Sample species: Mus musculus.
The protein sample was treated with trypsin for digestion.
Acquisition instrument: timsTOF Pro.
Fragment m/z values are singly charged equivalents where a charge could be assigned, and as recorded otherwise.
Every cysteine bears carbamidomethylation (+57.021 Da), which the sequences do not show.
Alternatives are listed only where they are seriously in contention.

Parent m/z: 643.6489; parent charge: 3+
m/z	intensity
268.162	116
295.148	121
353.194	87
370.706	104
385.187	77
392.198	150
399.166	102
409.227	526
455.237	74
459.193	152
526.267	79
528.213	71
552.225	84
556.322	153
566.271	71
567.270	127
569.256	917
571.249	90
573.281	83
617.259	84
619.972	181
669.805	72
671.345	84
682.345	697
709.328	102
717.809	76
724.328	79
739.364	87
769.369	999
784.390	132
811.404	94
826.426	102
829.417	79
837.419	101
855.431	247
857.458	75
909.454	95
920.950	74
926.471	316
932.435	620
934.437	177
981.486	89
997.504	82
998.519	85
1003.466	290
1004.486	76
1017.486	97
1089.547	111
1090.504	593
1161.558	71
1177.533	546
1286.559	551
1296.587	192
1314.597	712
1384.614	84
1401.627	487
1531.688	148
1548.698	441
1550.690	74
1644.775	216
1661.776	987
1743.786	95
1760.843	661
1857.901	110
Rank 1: APVIFSHSSAYSLCPHR
Estimated confidence: 99%
Mods: only the fixed ones
Elemental formula: C86H129N25O24S
Calculated mass: 1927.9363 Da
Error: -5.9 ppm
Share of listed intensity explained: 73%
Bond coverage: 14 of 16
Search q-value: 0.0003
Neutral mass: 1927.925 Da
Interpreted peaks:
b3 268.162
y2-NH3 295.148
y6++ 385.187
y3-NH3 392.198
y3 409.227
int(FSHS) 459.193
y4-NH3 552.225
y4 569.256
y16+++ 619.972
y5 682.345
y6 769.369
y16-NH3++ 920.950
b9 926.471
y7 932.435
b10 997.504
y8 1003.466
y9 1090.504
y10 1177.533
y11-H2O 1296.587
y11 1314.597
y12-NH3 1384.614
y12 1401.627
y13-NH3 1531.688
y13 1548.698
y14-NH3 1644.775
y14 1661.776
y15-NH3 1743.786
y15 1760.843
y16 1857.901